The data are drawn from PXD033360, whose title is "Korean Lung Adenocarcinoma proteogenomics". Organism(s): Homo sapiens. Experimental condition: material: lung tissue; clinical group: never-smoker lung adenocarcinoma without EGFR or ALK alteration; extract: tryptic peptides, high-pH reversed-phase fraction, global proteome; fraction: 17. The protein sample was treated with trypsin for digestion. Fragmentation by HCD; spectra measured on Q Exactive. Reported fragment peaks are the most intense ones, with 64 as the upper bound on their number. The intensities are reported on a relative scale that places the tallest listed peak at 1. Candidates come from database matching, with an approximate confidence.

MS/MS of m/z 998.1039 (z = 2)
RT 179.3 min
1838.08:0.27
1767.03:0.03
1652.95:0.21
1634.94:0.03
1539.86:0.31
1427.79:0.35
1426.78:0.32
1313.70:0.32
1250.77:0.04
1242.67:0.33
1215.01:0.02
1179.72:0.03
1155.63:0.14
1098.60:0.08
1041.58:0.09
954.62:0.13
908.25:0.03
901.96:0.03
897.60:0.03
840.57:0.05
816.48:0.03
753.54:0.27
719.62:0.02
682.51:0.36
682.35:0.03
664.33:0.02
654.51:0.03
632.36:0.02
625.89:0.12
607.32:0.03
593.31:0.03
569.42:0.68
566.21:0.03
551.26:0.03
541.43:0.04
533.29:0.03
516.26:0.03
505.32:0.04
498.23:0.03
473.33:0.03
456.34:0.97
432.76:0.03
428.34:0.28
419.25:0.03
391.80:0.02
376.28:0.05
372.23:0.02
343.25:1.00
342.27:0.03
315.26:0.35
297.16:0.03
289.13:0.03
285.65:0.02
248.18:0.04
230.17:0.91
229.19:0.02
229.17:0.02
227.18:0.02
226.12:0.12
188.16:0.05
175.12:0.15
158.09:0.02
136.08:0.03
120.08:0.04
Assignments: 175.12 [y1+ +R] | 419.25 [y3+ +IM] | 533.29 [y4+ +N] | 632.36 [y5+ +V] | 816.48 [y7+ +AL] | 1041.58 [y9+ +PQ] | 1098.60 [y10+ +G] | 1155.63 [y11+ +G] | 1242.67 [y12+ +S] | 1313.70 [y13+ +A] | 1426.78 [y14+ +L] | 1539.86 [y15+ +I] | 1652.95 [y16+ +I] | 343.25 [b1+ +(+229.16)-L] | 456.34 [b2+ +I] | 569.42 [b3+ +I] | 682.51 [b4+ +L] | 753.54 [b5+ +A] | 840.57 [b6+ +S] | 897.60 [b7+ +G] | 954.62 [b8+ +G] | 1179.72 [b10+ +PQ] | 1250.77 [b11+ +A] | 158.09 [y1-NH3+] | 289.13 [y2-NH3+] | 516.26 [y4-NH3+] | 1634.94 [y16-H2O+] | 315.26 [a1+] | 428.34 [a2+] | 541.43 [a3+] | 654.51 [a4+] | 226.12 [int. PQ] | 227.18 [int. II] | 297.16 [int. PQA] | 230.17 [intact tag] | 1427.79 [y14+ 13C]
Peptide candidates:
#1 (+229.16)-LIILASGGPQALVNIMR: 99%
Modified residues: a TMT 6/10/11-plex tag on the N-terminus; Molecular formula: C87[13C]4H160N23[15N]O23S; Monoisotopic mass: 1994.1913 Da; Explained intensity: 87%; Bonds covered: 14 of 16; Source protein: Catenin beta-1 (CTNNB1, P35222); Protein positions: 313-329; Protein's organism: Homo sapiens; Neutral mass: 1994.193 Da